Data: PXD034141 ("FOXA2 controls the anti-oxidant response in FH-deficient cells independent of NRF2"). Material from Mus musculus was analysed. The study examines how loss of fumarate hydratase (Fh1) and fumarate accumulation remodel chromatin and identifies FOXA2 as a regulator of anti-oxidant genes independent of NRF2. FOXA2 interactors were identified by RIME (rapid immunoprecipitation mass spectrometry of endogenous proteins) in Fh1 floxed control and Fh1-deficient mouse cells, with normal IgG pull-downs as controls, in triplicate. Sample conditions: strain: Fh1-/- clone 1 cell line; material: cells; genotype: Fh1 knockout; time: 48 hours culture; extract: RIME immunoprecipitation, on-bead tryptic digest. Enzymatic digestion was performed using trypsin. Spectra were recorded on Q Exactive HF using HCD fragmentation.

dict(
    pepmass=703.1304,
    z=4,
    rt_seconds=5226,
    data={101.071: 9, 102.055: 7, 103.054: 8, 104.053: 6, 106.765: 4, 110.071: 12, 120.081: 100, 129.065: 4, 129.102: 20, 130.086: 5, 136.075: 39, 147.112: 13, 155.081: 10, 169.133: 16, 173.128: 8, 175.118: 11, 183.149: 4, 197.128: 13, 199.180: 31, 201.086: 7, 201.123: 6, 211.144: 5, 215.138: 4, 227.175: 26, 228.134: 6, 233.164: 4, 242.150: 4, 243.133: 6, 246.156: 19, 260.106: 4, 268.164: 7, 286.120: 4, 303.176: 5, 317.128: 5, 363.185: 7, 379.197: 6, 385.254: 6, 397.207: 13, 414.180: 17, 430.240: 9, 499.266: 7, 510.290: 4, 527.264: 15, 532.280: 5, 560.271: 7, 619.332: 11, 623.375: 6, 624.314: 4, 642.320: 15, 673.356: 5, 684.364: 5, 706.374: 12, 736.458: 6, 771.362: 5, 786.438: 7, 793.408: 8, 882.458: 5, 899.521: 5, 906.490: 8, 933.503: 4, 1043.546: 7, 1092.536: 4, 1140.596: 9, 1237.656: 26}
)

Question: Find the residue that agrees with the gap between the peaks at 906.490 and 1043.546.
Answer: Gap 137.056: histidine (H), residue mass 137.059.

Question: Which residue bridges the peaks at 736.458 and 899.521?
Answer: A gap of 163.063 fits tyrosine (Y), residue mass 163.063.

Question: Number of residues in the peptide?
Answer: Residue count: 25.

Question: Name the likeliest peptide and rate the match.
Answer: LLLPVAEYFPGMQLPPHLSPFVSEK (prob. 99%)

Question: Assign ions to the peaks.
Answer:
| m/z | ion |
|---|---|
| 147.112 | y1 |
| 363.185 | y3 |
| 706.374 | y6 |
| 793.408 | y7 |
| 397.207 | y7(2+) |
| 906.490 | y8 |
| 1043.546 | y9 |
| 1140.596 | y10 |
| 1237.656 | y11 |
| 619.332 | y11(2+) |
| 882.458 | y16(2+) |
| 227.175 | b2 |
| 736.458 | b7 |
| 899.521 | b8 |
| 129.102 | y1-H2O |
| 130.086 | y1-NH3 |
| 199.180 | a2 |
| 155.081 | PG internal |
| 169.133 | PV-CO internal |
| 173.128 | LS-CO internal |
| 183.149 | LP-CO internal |
| 197.128 | PV internal |
| 201.086 | AE internal |
| 201.123 | LS internal |
| 211.144 | LP internal |
| 242.150 | QL internal |
| 260.106 | MQ internal |
| 268.164 | PVA internal |
| 286.120 | PGM internal |
| 317.128 | GMQ internal |
| 414.180 | PGMQ internal |
| 527.264 | PGMQL internal |
| 560.271 | PVAEY internal |
| 624.314 | PGMQLP internal |
| 101.071 | Imm-Q |
| 102.055 | Imm-E |
| 104.053 | Imm-M |
| 110.071 | Imm-H |
| 120.081 | Imm-F |
| 136.075 | Imm-Y |

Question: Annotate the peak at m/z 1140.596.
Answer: That's y10 at m/z 1140.596, in other words the last 10 residues (PHLSPFVSEK), charge 1+.

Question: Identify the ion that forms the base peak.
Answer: Peak at m/z 120.081, assigned Imm-F: the immonium ion of phenylalanine.